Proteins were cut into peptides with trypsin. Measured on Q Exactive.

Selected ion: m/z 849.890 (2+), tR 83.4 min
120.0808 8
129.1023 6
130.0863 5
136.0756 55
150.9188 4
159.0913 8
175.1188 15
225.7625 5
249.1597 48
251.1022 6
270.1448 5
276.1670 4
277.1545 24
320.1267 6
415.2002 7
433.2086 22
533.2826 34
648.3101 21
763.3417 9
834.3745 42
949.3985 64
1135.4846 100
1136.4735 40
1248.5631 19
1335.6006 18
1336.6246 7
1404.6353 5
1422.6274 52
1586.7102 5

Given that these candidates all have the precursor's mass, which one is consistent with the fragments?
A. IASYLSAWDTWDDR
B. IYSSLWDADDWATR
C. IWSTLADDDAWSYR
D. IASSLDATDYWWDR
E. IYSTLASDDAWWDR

Answer B: IYSSLWDADDWATR. Count of matched b and y ions: 1 for A, 12 for B, 1 for C, 1 for D and 4 for E.

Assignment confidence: 0.99
Annotation:
y9: 1135.4846
y8: 949.3985
imm. Y: 136.0756
y12: 1422.6274
a2: 249.1597
y7: 834.3745
y4: 533.2826
b2: 277.1545
b4-H2O: 433.2086
y5: 648.3101
y10: 1248.5631
y11: 1335.6006
y1: 175.1188
y6: 763.3417
imm. W: 159.0913
LWD internal: 415.2002
YS internal: 251.1022
y2: 276.1670